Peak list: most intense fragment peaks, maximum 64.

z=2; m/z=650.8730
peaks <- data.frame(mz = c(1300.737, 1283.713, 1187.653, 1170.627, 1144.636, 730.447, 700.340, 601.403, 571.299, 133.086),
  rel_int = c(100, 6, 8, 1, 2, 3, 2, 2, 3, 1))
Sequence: RWLDEVRLTL
Match probability: 90%
Modifications: none; Chemical formula: C59H97N17O16; Theoretical neutral mass: 1299.7299 Da; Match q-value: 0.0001; Neutral mass: 1299.731 Da; Residues the ladder does not order: W2-D4, V6-L10
Interpreted peaks: b_4 = 571.30 | y_5 = 601.40 | b_5 = 700.34 | y_6 = 730.45 | y_9 = 1144.64 | precursor = 1300.74

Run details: Sample source (organism): Homo sapiens. Recorded for this sample: material: primary tumor tissue (sigmoid colon); clinical group: colon adenocarcinoma; extract: HLA class I peptides (W6/32 immunoprecipitation). The peptides under study were measured in the absence of a protease digestion step. What were the spectra measured on? Orbitrap Ascend.